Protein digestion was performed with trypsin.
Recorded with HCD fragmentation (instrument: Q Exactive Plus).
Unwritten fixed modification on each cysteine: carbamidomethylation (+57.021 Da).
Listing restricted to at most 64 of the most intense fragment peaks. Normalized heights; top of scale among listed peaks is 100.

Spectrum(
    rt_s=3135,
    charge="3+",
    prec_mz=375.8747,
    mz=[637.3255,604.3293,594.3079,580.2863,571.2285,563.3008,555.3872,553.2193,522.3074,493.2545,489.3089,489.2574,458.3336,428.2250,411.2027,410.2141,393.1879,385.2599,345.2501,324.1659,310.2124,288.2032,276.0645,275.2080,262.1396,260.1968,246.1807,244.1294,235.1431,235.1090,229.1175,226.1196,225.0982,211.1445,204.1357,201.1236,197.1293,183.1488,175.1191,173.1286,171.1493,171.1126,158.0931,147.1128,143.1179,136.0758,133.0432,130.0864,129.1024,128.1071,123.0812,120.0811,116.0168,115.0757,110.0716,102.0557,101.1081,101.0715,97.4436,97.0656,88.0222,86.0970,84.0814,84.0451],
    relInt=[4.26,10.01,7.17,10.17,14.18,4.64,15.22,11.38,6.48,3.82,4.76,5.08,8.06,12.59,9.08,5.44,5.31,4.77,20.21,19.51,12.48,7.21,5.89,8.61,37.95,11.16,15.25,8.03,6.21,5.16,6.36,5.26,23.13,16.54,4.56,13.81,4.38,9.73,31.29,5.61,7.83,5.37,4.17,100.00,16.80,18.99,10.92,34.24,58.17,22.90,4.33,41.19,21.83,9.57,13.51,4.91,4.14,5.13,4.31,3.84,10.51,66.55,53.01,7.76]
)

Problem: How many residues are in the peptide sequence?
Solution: Number of residues: 10.

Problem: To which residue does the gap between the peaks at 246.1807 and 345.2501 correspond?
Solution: The gap is 99.0694, which matches valine (V), residue mass 99.0684.

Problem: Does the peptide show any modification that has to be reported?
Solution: No, nothing to report.

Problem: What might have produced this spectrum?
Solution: SHVSCPLVVK, probability 0.99

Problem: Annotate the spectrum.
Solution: 84.0814 immonium K-NH3 | 86.0970 immonium L/I | 101.1081 immonium K | 110.0716 immonium H | 129.1024 y1-H2O | 130.0864 y1-NH3 | 133.0432 immonium C(cam) | 147.1128 y1 | 173.1286 y3^2+ | 225.0982 b2 | 246.1807 y2 | 310.2124 int(PLV) | 324.1659 b3 | 345.2501 y3 | 393.1879 b4-H2O | 411.2027 b4 | 458.3336 y4 | 553.2193 b5-H2O | 555.3872 y5 | 571.2285 b5

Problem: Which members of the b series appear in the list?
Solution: b2, b3, b4 and b5.

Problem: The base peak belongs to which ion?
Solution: That's y1 at m/z 147.1128, in other words the last residue (K), charge 1+.